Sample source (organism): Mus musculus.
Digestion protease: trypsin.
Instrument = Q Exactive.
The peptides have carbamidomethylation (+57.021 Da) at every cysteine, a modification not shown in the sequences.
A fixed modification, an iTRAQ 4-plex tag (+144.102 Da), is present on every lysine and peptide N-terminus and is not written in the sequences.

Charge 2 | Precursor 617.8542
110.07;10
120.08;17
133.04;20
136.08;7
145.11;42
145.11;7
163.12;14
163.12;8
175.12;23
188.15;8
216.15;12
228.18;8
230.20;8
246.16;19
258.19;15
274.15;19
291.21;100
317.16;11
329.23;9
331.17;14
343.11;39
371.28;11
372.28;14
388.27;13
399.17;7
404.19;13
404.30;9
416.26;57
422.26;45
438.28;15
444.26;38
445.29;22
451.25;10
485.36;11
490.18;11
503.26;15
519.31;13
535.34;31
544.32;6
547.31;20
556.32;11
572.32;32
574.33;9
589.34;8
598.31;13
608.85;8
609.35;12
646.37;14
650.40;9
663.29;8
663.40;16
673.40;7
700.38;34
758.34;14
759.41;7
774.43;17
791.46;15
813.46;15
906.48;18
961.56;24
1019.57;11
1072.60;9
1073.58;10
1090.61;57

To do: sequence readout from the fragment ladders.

The neutral mass is 1233.694 Da for the 2+ precursor at m/z 617.8542.

y ions: C-terminus first, starting mass water plus a proton (19.018):
y1 291.21: +272.19 = K(+144.10)
y2 422.26: +131.05 = M
y3 535.34: +113.08 = L/I
y4 663.40: +128.06 = Q
y5 791.46: +128.06 = Q
y7 961.56: +170.10 = a gap, perhaps A + V, or G + L/I
From the end of the y ladder to the whole peptide (MH+): 273.14 = E with the terminal +144.10

Reading the b ions from the N-terminus, with a proton (1.007) as the start:
b1 274.15: +273.14 = E with the terminal +144.10
b2 331.17: +57.02 = G
b3 444.26: +113.09 = L/I
b4 572.32: +128.06 = Q
b5 700.38: +128.06 = Q
b6 813.46: +113.08 = L/I
What is left from the last b ion to MH+ less water: 403.23 = a gap, perhaps K(+144.10) + M

The peptide assignment is EGLQQLMK, for which the calculated mass is 1233.699 Da. The steps do not tell L from I, so the letters chosen there are not shown by the ladders.

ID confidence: 99%
Peaks accounted for:
whole tag 145.11
a1 246.16
b1 274.15
y1 291.21
b2 331.17
a3 416.26
y2 422.26
b3 444.26
y3 535.34
a4 544.32
b4 572.32
precursor-H2O++ 608.85
precursor-NH3++ 609.35
y4-NH3 646.37
y4 663.40
b5 700.38
y5-NH3 774.43
y5 791.46
b6 813.46
y7 961.56